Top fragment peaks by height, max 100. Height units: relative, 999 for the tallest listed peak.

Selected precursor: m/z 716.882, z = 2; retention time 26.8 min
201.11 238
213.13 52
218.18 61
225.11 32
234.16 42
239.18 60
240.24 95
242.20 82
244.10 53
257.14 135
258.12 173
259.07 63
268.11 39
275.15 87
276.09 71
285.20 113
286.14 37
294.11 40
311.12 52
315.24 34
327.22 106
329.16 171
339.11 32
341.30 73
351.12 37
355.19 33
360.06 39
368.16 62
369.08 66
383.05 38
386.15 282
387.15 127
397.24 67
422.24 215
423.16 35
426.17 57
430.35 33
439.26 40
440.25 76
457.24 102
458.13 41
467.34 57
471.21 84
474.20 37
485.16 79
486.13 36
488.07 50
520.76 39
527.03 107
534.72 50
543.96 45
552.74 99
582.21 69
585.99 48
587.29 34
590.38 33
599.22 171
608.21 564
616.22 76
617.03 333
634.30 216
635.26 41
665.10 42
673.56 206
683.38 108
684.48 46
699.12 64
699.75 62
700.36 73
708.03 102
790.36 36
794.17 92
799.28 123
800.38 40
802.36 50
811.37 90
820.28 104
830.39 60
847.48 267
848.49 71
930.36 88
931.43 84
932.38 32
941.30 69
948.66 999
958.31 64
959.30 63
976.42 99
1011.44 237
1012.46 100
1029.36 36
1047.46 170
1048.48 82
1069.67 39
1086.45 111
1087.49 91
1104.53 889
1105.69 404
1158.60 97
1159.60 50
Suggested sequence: SLQGVTGRPDFQK
Assignment confidence: firm, 99%
Other contenders: -
Modifications: none | Explained intensity: 58% | Cleavages seen: 10 of 12 | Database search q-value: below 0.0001 | Measured neutral mass: 1431.749 Da
Ion assignments:
948.66 → y8
1104.53 → y10
1105.69 → y10 iso1
617.03 → y11(2+)
386.15 → b4
847.48 → y7
201.11 → b2
1011.44 → b10
634.30 → y5
422.24 → y3
673.56 → y12(2+)
258.12 → y2-17
329.16 → b3
1047.46 → y9
257.14 → y2-18
799.28 → b8
457.24 → a5
708.03 → precursor-18(2+)
1012.46 → b10 iso1
552.74 → y10(2+)
1158.60 → b11
275.15 → y2
1048.48 → y9 iso1
485.16 → b5
848.49 → y7 iso1
369.08 → b4-17
368.16 → b4-18
830.39 → y7-17
467.34 → b5-18
311.12 → b3-18
1159.60 → b11 iso1
635.26 → y5 iso1
800.38 → b8 iso1
790.36 → y6
423.16 → y3 iso1

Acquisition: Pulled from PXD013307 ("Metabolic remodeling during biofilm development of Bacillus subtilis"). Derived from Bacillus subtilis subsp. subtilis NCIB 3610 = ATCC 6051 = DSM 10. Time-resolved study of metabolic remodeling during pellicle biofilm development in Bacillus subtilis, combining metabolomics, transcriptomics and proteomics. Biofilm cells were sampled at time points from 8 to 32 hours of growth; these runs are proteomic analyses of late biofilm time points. Conditions of this sample: strain: NCIB 3610; material: pellicle biofilm cells; time: 32 h. The enzyme used for digestion was trypsin. The peptide ions were fragmented by HCD. Low-resolution MS/MS; allow 0.5 m/z on fragment masses.